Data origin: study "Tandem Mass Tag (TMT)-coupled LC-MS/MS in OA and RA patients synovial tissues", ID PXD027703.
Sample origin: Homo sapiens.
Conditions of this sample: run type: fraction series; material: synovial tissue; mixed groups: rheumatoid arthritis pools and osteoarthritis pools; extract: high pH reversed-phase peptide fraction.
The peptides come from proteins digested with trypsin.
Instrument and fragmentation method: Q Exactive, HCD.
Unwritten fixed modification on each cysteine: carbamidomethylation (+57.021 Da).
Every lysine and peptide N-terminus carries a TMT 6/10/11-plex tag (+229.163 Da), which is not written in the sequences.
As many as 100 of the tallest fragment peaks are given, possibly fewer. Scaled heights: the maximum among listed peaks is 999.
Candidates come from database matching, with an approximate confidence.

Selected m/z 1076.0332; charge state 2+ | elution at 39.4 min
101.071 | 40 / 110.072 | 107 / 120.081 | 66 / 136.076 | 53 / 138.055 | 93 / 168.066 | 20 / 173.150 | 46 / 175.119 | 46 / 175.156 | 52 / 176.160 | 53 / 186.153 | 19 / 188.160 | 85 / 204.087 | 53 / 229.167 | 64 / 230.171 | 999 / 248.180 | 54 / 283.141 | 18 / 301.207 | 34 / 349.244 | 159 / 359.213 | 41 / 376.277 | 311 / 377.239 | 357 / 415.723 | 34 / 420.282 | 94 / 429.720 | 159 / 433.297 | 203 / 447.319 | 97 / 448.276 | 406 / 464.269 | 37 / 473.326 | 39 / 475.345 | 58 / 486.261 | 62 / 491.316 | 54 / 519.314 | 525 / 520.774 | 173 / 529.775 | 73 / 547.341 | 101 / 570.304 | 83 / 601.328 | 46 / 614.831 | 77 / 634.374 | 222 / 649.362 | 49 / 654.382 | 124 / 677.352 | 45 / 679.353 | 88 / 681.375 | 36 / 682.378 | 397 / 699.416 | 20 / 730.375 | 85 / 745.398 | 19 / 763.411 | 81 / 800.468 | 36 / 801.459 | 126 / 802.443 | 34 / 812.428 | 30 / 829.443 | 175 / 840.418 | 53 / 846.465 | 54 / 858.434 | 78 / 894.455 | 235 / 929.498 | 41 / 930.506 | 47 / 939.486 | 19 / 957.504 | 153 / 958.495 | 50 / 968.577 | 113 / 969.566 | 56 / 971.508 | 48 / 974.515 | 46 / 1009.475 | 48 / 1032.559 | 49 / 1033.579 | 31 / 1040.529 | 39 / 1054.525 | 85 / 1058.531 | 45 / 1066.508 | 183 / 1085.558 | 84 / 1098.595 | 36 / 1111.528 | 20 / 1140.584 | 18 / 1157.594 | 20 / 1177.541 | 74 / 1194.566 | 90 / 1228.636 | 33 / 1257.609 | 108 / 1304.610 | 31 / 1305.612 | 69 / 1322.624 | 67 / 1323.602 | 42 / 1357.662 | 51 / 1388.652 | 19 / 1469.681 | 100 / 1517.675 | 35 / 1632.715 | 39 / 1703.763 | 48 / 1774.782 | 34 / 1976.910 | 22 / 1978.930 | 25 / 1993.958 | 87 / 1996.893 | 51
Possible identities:
1. FAAYFQQGDMESNGK (99%)
Mods: only the fixed ones; Formula: C90[13C]8H145N21[15N]2O29S; Calculated monoisotopic mass: 2150.0508 Da; Precursor error: +0.5 ppm; Matched intensity: 60%; Protein: Glucose-6-phosphate isomerase (GPI, P06744); Protein positions: 348-362; Species: Homo sapiens; Residues the ladder does not order: none
Assigned peaks: 230.171 tag ion; 519.314 b3; 448.276 b2; 682.378 b4; 377.239 b1; 376.277 y1; 894.455 y6; 634.374 y4; 433.297 y2; 1066.508 y8; 829.443 b5; 349.244 a1; 957.504 b6; 654.382 a4; 1257.609 b9; 547.341 y3; 1469.681 y11; 420.282 a2; 1194.566 y9; 1085.558 b7; 763.411 y5; 1177.541 y9-NH3; 1322.624 y10; 120.081 imm(F); 491.316 a3; 136.076 imm(Y); 1009.475 y7; 101.071 imm(Q); 1517.675 b11; 1304.610 y10-H2O; 939.486 b6-H2O; 1388.652 b10; 745.398 y5-H2O